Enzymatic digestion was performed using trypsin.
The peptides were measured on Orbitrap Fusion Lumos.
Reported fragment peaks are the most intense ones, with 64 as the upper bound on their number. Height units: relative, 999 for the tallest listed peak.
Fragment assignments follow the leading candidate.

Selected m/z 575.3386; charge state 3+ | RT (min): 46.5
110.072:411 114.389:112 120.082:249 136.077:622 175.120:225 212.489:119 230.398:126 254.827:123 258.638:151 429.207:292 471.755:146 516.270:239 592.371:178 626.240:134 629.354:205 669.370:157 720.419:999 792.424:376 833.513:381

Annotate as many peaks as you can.
- 175.120: y1
- 516.270: y4
- 258.638: y4^2
- 629.354: y5
- 792.424: y6
- 592.371: b3
- 720.419: b5
- 833.513: b6
- 110.072: immonium H
- 120.082: immonium F
- 136.077: immonium Y

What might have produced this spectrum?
{"(+304.21)-LSSAGLVYLHFGR": "very likely, 90%"}